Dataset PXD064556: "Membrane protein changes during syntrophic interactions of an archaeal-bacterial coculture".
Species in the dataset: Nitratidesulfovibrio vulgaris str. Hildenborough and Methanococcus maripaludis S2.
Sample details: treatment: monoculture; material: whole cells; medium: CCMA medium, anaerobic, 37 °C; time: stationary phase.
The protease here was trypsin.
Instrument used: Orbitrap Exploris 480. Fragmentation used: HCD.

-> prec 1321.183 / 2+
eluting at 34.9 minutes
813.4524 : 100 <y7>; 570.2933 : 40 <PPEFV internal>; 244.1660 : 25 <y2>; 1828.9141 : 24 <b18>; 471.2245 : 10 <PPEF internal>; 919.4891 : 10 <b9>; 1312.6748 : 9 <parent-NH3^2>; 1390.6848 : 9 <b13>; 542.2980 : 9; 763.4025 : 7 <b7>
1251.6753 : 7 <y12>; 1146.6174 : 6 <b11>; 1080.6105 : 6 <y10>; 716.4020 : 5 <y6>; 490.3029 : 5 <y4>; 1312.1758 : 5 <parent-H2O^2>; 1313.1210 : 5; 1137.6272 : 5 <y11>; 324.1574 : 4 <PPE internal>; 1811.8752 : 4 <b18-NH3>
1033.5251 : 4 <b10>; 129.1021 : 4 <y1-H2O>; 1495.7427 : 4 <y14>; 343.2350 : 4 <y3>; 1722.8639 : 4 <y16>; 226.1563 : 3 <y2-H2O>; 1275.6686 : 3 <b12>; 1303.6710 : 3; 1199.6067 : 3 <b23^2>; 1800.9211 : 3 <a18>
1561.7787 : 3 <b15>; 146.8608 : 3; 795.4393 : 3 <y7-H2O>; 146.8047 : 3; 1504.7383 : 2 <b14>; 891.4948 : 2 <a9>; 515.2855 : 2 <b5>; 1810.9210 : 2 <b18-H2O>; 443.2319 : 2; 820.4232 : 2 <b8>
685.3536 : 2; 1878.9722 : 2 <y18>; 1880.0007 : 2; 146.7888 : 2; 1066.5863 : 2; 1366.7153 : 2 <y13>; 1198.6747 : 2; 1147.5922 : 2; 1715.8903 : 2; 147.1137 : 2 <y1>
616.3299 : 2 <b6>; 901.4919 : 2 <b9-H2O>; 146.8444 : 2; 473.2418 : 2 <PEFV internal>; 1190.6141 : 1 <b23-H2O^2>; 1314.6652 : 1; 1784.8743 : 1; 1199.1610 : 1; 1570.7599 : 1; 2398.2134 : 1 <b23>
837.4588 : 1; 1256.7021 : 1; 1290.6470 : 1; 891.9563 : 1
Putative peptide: KIGSETFGVNIEDNGPGIPPEFVPK
How sure: near certain
Also possible: -
Mods: none; Formula: C120H185N29O38; Theoretical neutral mass: 2640.3435 Da; Matched intensity: 87%; Cleavages seen: 17 of 24; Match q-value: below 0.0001; Source protein: Type 2 DNA topoisomerase 6 subunit B (top6B, Q6LYK2); Taxon: Methanococcus maripaludis; Observed mass: 2640.351 Da; Residues the ladder does not order: K1-E5, P16-I18, P20-E21